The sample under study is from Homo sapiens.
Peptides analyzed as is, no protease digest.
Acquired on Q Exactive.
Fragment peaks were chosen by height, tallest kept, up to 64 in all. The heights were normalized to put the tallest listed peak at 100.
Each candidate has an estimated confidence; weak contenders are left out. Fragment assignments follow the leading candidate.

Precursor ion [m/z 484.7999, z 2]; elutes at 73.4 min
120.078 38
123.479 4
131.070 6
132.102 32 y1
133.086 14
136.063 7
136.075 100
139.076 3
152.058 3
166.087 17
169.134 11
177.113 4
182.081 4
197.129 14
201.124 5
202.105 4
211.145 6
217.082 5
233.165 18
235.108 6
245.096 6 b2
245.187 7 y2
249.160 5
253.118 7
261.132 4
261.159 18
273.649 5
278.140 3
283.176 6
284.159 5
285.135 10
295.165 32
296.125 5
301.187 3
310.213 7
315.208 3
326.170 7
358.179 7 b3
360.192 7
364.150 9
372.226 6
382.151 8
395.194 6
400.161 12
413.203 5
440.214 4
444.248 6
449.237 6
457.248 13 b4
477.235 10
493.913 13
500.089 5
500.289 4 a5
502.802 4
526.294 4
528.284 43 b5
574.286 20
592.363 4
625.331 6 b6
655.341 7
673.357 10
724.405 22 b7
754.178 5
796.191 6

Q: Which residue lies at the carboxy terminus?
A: Leucine or isoleucine [L/I].

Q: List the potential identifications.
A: M(ox)PLVAPVIL (confident)